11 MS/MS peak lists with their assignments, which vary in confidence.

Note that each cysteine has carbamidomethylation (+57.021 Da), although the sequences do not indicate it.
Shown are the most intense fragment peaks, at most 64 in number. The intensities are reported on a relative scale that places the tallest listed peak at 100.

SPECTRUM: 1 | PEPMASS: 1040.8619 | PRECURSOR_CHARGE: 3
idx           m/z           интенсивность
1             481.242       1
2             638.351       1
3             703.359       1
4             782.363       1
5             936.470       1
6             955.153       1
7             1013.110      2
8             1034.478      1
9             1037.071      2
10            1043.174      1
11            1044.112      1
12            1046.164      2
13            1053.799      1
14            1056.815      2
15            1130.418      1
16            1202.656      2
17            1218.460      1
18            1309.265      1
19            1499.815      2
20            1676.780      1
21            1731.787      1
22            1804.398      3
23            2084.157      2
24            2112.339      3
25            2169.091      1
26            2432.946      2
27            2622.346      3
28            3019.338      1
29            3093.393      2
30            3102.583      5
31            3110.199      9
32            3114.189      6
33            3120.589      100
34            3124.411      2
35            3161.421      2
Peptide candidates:
1) VASGPSPGEGISPQSAQAPQ[Deamidated]APGDNHVVPVLR (confidence 20%)
2) VASGPSPGEGISPQ[Deamidated]SAQAPQAPGDNHVVPVLR (confidence 20%)
3) VASGPSPGEGISPQSAQ[Deamidated]APQAPGDNHVVPVLR (confidence 20%)
Marked peaks (top candidate):
1202.656	y11
782.363	b9
2169.091	y21
481.242	b6-H2O

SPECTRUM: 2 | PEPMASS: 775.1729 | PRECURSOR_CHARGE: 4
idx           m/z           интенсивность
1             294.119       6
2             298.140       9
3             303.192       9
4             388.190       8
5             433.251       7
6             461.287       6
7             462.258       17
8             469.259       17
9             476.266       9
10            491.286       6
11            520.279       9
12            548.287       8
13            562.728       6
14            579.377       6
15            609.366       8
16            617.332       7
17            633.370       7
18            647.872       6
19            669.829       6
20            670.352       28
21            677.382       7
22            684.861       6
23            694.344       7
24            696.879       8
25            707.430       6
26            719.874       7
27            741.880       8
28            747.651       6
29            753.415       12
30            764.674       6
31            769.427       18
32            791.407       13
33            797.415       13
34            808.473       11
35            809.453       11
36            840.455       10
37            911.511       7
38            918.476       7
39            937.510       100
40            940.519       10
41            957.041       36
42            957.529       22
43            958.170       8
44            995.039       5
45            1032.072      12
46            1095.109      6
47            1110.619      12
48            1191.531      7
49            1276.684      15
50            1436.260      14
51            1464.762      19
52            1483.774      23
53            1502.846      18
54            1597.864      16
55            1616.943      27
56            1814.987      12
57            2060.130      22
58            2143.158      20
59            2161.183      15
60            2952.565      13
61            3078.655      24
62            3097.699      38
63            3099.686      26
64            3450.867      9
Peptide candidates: unidentified

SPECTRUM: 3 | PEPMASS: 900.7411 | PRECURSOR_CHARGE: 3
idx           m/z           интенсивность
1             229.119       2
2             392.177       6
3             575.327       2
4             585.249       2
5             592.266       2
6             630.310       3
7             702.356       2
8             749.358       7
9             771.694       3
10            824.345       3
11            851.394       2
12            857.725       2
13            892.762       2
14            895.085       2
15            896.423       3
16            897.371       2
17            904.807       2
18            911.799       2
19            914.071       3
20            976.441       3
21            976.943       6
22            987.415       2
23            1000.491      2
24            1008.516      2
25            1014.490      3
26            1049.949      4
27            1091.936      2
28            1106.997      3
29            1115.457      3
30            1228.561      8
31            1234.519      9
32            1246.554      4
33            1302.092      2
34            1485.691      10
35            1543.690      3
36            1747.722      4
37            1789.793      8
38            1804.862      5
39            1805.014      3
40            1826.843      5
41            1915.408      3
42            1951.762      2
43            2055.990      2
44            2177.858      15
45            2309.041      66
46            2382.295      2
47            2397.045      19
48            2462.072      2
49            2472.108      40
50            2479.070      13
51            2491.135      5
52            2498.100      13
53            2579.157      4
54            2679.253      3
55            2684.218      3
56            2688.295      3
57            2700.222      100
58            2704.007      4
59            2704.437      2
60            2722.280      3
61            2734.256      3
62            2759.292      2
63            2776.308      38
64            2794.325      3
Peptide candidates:
1) VEYPIM[Oxidation]YSTDPEN[Deamidated]GHIFNCIQR (confidence 55%)
2) VEYPIM[Oxidation]YSTDPENGHIFN[Deamidated]CIQR (confidence 10%)
Marked peaks (top candidate):
2700.222	p
2309.041	y19
2472.108	y20
1485.691	y12
749.358	b6
392.177	b3
976.943	y16(2+) iso1
1049.949	y17(2+)
976.441	y16(2+)
630.310	y10(2+)
229.119	b2
851.394	y14(2+)

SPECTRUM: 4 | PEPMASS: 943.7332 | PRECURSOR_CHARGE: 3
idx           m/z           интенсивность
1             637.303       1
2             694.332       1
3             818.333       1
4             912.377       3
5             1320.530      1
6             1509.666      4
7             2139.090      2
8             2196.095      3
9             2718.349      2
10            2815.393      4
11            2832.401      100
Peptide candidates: unknown

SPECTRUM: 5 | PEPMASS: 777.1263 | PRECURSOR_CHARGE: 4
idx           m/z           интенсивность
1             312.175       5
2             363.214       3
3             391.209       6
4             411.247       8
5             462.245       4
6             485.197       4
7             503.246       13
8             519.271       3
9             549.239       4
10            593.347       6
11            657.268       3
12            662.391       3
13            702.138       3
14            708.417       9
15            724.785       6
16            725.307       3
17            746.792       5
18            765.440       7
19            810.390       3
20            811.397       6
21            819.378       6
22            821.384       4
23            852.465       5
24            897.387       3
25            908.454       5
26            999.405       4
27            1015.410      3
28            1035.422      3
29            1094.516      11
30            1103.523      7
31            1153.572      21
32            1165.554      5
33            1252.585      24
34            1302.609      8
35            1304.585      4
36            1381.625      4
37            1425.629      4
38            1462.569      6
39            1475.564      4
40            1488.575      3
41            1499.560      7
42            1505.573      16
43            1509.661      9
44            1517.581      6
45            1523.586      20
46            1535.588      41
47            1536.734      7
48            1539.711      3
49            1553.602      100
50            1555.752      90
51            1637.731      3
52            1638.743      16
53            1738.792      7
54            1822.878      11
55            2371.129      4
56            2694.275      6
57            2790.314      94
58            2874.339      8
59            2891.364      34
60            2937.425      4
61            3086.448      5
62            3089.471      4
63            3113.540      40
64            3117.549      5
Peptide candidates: unassigned

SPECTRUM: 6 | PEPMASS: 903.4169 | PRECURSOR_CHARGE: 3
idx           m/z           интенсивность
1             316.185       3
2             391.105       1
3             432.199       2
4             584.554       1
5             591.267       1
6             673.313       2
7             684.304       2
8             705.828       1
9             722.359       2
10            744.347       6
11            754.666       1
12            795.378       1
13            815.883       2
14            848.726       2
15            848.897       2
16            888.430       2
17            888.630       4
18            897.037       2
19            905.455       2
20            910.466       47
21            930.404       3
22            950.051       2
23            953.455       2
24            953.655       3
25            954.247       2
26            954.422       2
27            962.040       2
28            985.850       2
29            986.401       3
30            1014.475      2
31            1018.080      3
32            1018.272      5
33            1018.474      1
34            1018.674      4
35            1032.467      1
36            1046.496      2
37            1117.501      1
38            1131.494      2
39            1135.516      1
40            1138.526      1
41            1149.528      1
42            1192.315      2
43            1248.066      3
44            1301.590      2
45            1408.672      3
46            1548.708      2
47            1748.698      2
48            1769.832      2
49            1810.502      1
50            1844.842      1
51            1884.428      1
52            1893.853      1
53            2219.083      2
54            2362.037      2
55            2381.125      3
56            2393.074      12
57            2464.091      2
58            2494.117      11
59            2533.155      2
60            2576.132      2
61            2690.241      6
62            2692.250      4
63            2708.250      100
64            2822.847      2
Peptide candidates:
1) TLTPGGHAEHDGQPYCHKPCYGIL (confidence 80%)
Marked peaks:
2708.250	p
2393.074	y21
2494.117	y22
316.185	b3
1301.590	b13
2464.091	b22
722.359	y6
1844.842	y15

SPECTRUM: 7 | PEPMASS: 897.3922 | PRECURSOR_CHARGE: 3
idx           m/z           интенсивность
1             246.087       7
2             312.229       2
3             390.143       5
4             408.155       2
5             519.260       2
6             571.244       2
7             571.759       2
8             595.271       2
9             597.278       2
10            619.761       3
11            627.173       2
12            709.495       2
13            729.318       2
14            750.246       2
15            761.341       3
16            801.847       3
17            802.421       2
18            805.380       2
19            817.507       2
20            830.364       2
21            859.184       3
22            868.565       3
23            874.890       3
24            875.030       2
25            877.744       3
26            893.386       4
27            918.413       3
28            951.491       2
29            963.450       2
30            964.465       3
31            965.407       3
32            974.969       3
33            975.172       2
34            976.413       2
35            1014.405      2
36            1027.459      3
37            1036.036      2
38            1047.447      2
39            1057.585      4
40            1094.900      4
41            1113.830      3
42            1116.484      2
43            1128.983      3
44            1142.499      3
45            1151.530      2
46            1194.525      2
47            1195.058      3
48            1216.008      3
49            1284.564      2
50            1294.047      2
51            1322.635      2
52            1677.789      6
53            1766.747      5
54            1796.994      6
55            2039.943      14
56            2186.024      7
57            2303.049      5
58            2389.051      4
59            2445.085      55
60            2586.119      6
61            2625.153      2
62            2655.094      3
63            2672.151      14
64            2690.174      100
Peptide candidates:
1) NMGSDFDVFAHITNNTAEEYVCR (confidence 85%)
Formula: C114H168N32O40S2
Calculated mass: 2689.1537 Da
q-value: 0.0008
Marked peaks:
2690.174	p
2445.085	y21
246.087	b2
2186.024	y18
1677.789	y14
390.143	b4
1142.499	y19-NH3(2+)
918.413	b17(2+)
1128.983	b20(2+)
619.761	y10-NH3(2+)
1027.459	y8
597.278	y4
1194.525	y20(2+)
571.244	y9(2+)
750.246	b7-NH3
1047.447	b19(2+)

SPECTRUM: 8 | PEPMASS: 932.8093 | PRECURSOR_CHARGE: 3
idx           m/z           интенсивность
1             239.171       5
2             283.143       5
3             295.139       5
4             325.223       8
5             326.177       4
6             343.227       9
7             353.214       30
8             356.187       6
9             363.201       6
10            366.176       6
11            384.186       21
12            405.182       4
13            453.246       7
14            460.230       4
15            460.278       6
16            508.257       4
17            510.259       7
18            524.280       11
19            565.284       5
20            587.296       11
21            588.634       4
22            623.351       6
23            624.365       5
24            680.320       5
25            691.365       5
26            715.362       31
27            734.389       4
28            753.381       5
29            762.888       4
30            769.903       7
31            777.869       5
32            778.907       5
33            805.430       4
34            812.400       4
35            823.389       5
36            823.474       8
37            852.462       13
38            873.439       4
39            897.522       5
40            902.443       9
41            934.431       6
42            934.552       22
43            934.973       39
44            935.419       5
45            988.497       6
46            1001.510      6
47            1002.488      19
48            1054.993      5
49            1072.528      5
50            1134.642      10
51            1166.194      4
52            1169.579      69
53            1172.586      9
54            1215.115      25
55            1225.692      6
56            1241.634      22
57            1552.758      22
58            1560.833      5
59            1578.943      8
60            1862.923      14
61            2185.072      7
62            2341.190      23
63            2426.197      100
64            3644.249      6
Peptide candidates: unknown

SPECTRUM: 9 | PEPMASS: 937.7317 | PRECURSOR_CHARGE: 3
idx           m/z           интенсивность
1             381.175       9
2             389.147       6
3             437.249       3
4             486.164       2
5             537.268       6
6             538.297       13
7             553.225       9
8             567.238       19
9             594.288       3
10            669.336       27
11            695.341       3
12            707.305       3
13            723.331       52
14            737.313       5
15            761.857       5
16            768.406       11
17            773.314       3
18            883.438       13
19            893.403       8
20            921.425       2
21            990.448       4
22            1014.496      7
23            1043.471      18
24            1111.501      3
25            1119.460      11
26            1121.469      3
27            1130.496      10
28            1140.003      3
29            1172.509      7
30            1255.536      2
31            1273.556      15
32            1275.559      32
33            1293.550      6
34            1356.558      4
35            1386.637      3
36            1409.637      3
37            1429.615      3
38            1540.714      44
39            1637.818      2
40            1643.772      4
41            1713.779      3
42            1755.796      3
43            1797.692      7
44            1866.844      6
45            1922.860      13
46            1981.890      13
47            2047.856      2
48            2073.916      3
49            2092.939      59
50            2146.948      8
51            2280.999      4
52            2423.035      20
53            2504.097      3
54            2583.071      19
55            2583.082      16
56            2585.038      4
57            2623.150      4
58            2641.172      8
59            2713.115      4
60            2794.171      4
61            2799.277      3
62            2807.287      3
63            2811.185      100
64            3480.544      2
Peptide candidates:
1) VECYDYDN[Deamidated]DGSHDLIGTFQTTMTK (confidence 65%)
Marked peaks:
2811.185	p
669.336	y12-H2O(2+)
2423.035	y21
2583.071	y22
1981.890	y18
1130.496	y20(2+)
1014.496	y9
1797.692	b15
389.147	b3
1866.844	y17
1356.558	y23(2+)
1121.469	y20-H2O(2+)

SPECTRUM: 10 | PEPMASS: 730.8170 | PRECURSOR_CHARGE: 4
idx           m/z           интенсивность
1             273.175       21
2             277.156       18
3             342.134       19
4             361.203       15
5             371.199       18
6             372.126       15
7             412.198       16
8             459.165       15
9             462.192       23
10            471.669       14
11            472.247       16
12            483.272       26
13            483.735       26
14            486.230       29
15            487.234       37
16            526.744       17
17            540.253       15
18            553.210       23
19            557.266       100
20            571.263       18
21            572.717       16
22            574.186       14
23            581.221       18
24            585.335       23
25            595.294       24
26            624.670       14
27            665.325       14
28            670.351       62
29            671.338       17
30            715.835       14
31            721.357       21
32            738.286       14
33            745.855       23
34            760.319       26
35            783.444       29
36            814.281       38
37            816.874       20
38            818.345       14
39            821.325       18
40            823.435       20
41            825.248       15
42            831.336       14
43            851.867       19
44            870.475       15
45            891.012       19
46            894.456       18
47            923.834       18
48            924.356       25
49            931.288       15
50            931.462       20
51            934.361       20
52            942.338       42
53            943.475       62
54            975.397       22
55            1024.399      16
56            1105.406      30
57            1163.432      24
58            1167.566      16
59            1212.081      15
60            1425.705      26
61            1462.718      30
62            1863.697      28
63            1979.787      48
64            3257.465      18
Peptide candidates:
1) SHACENDQYGKPGGCSDICLLAN[Deamidated]SHK selected as M+1 (confidence 90%)
Formula: C118H183N37O44S3
Calculated mass: 2918.2382 Da
Marked peaks:
557.266	y5
943.475	y8
670.351	y6
942.338	b8
814.281	b7
1105.406	b9
486.230	y4
783.444	y7
1863.697	b17
553.210	b9(2+)
371.199	y3
923.834	b17-NH3(2+)
572.717	b10-H2O(2+)
459.165	int. PGGCS
831.336	b15(2+)
471.669	b8(2+)

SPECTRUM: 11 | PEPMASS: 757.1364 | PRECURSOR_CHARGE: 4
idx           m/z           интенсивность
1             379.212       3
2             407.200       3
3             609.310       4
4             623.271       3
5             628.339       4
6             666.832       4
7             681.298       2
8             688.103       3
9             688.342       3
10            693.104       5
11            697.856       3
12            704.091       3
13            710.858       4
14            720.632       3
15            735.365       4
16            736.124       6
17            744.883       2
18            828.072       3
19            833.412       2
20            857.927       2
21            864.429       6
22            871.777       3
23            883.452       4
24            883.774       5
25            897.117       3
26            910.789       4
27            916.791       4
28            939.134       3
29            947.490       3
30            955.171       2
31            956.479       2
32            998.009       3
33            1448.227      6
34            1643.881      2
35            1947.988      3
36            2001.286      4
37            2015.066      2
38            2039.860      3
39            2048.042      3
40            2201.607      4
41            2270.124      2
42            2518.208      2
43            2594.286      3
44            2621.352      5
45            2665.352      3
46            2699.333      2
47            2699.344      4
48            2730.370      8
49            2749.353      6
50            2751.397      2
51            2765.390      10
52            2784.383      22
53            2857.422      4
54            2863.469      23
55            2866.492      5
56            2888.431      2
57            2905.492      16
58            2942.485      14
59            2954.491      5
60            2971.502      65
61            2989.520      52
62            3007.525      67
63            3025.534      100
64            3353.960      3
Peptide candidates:
1) LQHLENELTHDIITK[Hex]FLENEDRR (confidence 30%)
Marked peaks:
3025.534	p
2784.383	y21
1448.227	y22-NH3(2+)
864.429	b7
735.365	b6
379.212	b3
1947.988	b15

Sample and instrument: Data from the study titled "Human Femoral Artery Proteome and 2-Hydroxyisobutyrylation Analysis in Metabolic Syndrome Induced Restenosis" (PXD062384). organism=Homo sapiens. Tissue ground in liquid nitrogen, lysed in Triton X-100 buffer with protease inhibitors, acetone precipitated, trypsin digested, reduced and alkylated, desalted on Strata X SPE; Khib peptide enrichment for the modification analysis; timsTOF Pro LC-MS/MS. Enzymatic digestion was performed using trypsin. The mass spectrometer was timsTOF Pro. Fragment m/z values are singly charged equivalents where a charge could be assigned, and as recorded otherwise.